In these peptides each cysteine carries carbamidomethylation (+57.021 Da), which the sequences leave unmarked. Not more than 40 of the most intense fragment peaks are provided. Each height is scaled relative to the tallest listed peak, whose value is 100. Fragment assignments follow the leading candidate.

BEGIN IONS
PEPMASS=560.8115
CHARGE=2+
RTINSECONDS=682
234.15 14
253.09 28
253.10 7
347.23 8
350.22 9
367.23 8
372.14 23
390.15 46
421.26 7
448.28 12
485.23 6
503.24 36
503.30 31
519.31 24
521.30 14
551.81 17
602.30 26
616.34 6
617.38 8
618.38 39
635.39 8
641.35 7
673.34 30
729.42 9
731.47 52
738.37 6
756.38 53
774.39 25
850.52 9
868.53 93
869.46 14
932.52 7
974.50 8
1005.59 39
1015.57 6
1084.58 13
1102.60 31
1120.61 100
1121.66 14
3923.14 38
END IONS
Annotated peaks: 234.15: y2 +SK | 347.23: y3 +I | 448.28: y4 +T | 519.31: y5 +A | 618.38: y6 +V | 731.47: y7 +L | 868.53: y8 +H | 1005.59: y9 +H | 503.30: y9++ | 253.09: b2 +DH | 390.15: b3 +H | 503.24: b4 +L | 602.30: b5 +V | 673.34: b6 +A | 774.39: b7 +T | 974.50: b9 +IS | 850.52: y8-H2O | 372.14: b3-H2O | 485.23: b4-H2O | 756.38: b7-H2O | 869.46: b8-H2O | 551.81: precursor-H2O++ | 1120.61: precursor | 350.22: HLV internal | 421.26: HLVA internal
Putative IDs:
#1 DHHLVATISK (0.99)
Matched intensity: 80% | Backbone bonds with an ion: 9 of 9 | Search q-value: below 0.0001 | Neutral mass: 1119.608 Da | Stretches of unproven order: none

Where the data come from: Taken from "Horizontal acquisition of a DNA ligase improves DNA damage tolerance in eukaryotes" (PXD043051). Organism of origin: Adineta vaga. The proteins had been digested by trypsin. Tandem mass spectra were obtained on timsTOF Pro.